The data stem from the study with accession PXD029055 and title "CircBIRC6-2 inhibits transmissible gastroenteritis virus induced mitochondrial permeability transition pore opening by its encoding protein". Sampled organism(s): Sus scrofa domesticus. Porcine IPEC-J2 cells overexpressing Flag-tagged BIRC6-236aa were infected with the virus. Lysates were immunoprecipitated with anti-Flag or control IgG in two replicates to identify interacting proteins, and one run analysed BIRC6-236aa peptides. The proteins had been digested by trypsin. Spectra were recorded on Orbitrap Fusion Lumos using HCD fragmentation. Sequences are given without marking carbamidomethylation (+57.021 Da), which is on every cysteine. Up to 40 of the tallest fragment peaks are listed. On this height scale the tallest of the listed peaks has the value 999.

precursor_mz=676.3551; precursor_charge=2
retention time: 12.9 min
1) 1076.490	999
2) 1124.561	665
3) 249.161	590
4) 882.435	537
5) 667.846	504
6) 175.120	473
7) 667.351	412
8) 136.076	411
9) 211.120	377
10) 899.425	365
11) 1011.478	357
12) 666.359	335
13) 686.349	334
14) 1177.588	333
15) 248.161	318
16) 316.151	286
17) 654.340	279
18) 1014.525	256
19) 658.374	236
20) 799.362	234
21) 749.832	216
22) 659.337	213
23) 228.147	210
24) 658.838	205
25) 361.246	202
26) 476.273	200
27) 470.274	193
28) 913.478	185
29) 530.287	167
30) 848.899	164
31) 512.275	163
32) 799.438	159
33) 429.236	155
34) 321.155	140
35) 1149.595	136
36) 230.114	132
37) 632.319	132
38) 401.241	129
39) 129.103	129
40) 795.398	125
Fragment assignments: [(175.12, "y1 +R"), (666.36, "y5"), (795.40, "y6 +E"), (882.44, "y7 +S"), (1011.48, "y8 +E"), (1124.56, "y9 +L"), (228.15, "b2 +AR"), (470.27, "b4 +LE"), (686.35, "b6 +SE"), (799.44, "b7 +I"), (913.48, "b8 +N"), (1014.53, "b9 +T"), (1177.59, "b10 +Y"), (321.16, "y2-NH3"), (632.32, "y10-NH3++"), (211.12, "b2-NH3"), (1149.60, "a10"), (667.35, "precursor-H2O++"), (667.85, "precursor-NH3++"), (136.08, "imm(Y)")]
Interpretation: ARLESEINTYR
Reliability: firm
Molecular formula: C57H94N18O20
Calculated mass: 1350.6892 Da
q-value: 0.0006
Residues whose order the peaks leave open: A1-R2